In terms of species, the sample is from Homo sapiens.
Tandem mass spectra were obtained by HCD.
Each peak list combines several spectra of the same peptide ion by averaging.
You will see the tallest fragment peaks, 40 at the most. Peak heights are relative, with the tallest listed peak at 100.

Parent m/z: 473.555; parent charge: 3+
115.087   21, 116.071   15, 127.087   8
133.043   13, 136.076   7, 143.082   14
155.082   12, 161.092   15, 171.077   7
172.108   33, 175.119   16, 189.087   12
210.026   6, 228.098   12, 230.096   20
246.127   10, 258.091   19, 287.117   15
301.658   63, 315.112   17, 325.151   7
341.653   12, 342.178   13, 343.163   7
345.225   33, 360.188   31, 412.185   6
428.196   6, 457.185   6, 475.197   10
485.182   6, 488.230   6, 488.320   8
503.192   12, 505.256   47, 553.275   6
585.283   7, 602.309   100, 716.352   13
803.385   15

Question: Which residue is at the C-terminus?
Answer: Arginine, written R.

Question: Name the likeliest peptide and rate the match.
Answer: STGPC[Carbamidomethyl]ISNPC[Carbamidomethyl]GLR
ID confidence: very high

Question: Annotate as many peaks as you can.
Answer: 127.087 is int GP-CO, 133.043 is immonium C(cam), 155.082 is int GP, 161.092 is a2, 171.077 is b2-H2O, 175.119 is y1, 189.087 is b2, 228.098 is b3-H2O, 230.096 is int PC[Carbamidomethyl]-CO, 258.091 is int PC[Carbamidomethyl], 301.658 is y5²⁺, 315.112 is int GPC[Carbamidomethyl], 325.151 is b4-H2O, 343.163 is b4, 345.225 is y3, 428.196 is int GPC[Carbamidomethyl]I, 475.197 is a5, 485.182 is b5-H2O, 488.230 is y4-NH3, 503.192 is b5, 505.256 is y4, 585.283 is y5-NH3, 602.309 is y5, 716.352 is y6, 803.385 is y7

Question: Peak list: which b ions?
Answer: b2, b4 and b5.